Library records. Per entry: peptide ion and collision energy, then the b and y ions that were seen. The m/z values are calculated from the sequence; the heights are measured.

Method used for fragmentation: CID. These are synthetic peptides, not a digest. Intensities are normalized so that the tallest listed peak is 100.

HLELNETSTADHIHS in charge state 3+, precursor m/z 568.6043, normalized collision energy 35
243.109: 17 <y(2)>
247.142: 8 <b(4)++>
251.150: 50 <b(2)>
304.643: 8 <y(5)++>
340.162: 14 <y(6)++>
356.193: 8 <y(3)>
368.685: 24 <b(6)++>
380.193: 14 <b(3)>
390.685: 25 <y(7)++>
419.209: 58 <b(7)++>
434.201: 25 <y(8)++>
462.725: 18 <b(8)++>
484.725: 36 <y(9)++>
493.277: 58 <b(4)>
513.249: 8 <b(9)++>
549.247: 46 <y(10)++>
606.281: 14 <b(11)++>
607.320: 35 <b(5)>
608.279: 50 <y(5)>
662.810: 15 <y(12)++>
674.810: 57 <b(12)++>
679.316: 47 <y(6)>
727.331: 100 <y(13)++>
731.352: 85 <b(13)++>
736.362: 81 <b(6)>
780.363: 64 <y(7)>
783.873: 50 <y(14)++>
799.882: 31 <b(14)++>
837.410: 33 <b(7)>
867.396: 83 <y(8)>
924.442: 12 <b(8)>
968.443: 11 <y(9)>
1025.490: 3 <b(9)>
1097.486: 10 <y(10)>
1211.554: 14 <b(11)>

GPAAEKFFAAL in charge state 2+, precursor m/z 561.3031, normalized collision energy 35
203.139: 10 <y(2)>
226.119: 6 <b(3)>
274.176: 3 <y(3)>
297.156: 8 <b(4)>
421.245: 3 <y(4)>
424.719: 2 <b(8)++>
426.198: 15 <b(5)>
460.237: 5 <b(9)++>
484.266: 3 <y(9)++>
495.756: 100 <b(10)++>
532.792: 34 <y(10)++>
554.293: 3 <b(6)>
568.313: 2 <y(5)>
696.408: 16 <y(6)>
701.362: 7 <b(7)>
825.451: 20 <y(7)>
848.430: 15 <b(8)>
896.488: 12 <y(8)>
919.467: 41 <b(9)>
967.525: 6 <y(9)>
990.504: 23 <b(10)>

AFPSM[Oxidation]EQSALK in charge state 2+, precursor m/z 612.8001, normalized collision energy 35
219.113: 1 <b(2)>
503.747: 100 <y(9)++>
909.435: 1 <y(8)>
1006.487: 7 <y(9)>

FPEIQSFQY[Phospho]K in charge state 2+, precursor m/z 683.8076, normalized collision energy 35
245.128: 8 <b(2)>
374.171: 19 <b(3)>
390.142: 14 <y(2)>
440.684: 2 <y(6)++>
487.255: 12 <b(4)>
518.201: 7 <y(3)>
561.747: 5 <y(8)++>
610.273: 100 <y(9)++>
615.314: 15 <b(5)>
665.269: 26 <y(4)>
702.346: 3 <b(6)>
752.302: 53 <y(5)>
849.414: 4 <b(7)>
880.360: 4 <y(6)>
977.473: 6 <b(8)>
993.444: 34 <y(7)>
1122.487: 18 <y(8)>
1219.539: 4 <y(9)>
1220.502: 5 <b(9)>